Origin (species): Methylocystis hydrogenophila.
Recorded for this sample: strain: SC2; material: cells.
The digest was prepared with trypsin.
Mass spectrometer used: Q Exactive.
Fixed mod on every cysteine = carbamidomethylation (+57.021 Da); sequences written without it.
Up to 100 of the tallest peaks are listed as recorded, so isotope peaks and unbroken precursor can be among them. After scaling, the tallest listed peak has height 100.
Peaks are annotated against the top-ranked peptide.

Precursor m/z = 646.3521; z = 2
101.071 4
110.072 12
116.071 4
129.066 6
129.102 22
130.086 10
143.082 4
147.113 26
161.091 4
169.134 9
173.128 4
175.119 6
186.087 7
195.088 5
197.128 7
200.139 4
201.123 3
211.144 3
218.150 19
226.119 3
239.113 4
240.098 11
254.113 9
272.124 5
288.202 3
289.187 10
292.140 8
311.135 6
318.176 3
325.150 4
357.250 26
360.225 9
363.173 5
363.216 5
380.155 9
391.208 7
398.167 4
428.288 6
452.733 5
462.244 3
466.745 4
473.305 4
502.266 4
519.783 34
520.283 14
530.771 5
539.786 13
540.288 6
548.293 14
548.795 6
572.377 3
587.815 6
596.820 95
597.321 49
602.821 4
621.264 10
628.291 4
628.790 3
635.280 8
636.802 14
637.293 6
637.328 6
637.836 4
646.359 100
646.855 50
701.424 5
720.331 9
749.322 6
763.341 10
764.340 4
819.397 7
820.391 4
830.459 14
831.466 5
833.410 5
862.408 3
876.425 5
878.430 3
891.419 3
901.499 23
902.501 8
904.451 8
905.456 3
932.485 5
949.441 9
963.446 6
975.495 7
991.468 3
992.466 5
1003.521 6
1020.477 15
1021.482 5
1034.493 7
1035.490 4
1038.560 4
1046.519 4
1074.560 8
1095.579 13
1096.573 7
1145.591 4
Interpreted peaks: y1 +K = 147.113, y2 +A = 218.150, y3 +A = 289.187, y4 +A = 360.225, y5 +L = 473.305, y6 +V = 572.377, y7 +E = 701.424, y8 +E = 830.459, y9 +A = 901.499, y10 +H = 1038.560, y10++ = 519.783, y11 +G = 1095.579, y11++ = 548.293, y12++ +P = 596.820, b2 +VP = 197.128, b4 +GH = 391.208, b5 +A = 462.244, b7 +EE = 720.331, b8 +V = 819.397, b9 +L = 932.485, b9++ = 466.745, b10 +A = 1003.521, b10++ = 502.266, b11 +A = 1074.560, b12 +A = 1145.591, y1-H2O = 129.102, y1-NH3 = 130.086, y2-H2O = 200.139, y2-NH3 = 201.123, y12-H2O++ = 587.815, a2 = 169.134, a4 = 363.216, internal AA = 143.082, internal GH = 195.088, internal PGH = 292.140, internal PGHAEE = 621.264, H immonium = 110.072, y10++ iso1 = 520.283, y11++ iso1 = 548.795, y12++ iso1 = 597.321, y8 iso1 = 831.466, y9 iso1 = 902.501
Best candidate: VPGHAEEVLAAAK (confident)
Mods: none
Molecular formula: C57H94N16O18
Monoisotopic mass: 1290.6932 Da
Matched intensity: 51%
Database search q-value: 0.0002